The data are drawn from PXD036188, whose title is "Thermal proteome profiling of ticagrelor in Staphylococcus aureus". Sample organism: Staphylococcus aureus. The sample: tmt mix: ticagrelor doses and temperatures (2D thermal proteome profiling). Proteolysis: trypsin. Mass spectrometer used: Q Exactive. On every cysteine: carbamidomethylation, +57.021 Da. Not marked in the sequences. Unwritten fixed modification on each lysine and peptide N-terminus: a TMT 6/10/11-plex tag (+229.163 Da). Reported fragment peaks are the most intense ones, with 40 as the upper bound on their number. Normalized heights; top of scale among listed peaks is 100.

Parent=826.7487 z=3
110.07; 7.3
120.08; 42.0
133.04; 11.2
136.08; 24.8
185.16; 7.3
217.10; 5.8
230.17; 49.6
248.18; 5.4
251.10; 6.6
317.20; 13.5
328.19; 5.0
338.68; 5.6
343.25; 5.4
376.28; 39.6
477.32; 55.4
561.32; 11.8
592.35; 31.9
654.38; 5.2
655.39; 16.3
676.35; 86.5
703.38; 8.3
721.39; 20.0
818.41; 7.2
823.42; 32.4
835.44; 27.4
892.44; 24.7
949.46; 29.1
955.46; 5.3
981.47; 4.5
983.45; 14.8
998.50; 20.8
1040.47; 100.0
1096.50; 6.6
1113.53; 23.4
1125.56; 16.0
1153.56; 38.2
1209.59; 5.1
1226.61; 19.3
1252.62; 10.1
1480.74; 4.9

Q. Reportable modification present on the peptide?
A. No modification to report.

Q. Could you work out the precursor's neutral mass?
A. It is 2477.224 Da, since (m/z − 1.00728) × 3 gives that value.

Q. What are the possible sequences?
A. SPFDFCGLVLDYNEDTK
Chance of being right: 99%

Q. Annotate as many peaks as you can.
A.
- y1+, 376.28
- y2+, 477.32
- y3+, 592.35
- y4+, 721.39
- y5+, 835.44
- y6+, 998.50
- y7+, 1113.53
- y8+, 1226.61
- b1+, 317.20
- b3+, 561.32
- b4+, 676.35
- b5+, 823.42
- b6+, 983.45
- b7+, 1040.47
- b8+, 1153.56
- b9+, 1252.62
- b11+, 1480.74
- y4-H2O+, 703.38
- y5-NH3+, 818.41
- y6-NH3+, 981.47
- y7-NH3+, 1096.50
- y8-NH3+, 1209.59
- a6+, 955.46
- a8+, 1125.56
- int. VLD, 328.19
- Imm-F, 120.08
- Imm-C(cam), 133.04
- Imm-Y, 136.08
- tag ion, 230.17

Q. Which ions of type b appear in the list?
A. b1, b3, b4, b5, b6, b7, b8, b9 and b11.

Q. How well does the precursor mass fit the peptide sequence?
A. The m/z calculates to 826.7470, so the error is +2.1 ppm.

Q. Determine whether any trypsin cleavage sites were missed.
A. No missed sites.

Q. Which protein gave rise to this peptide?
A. U32 family peptidase (G0X02_09340, A0A6G4IW88), residues 336 to 352 (other genes whose proteins hold it: 3).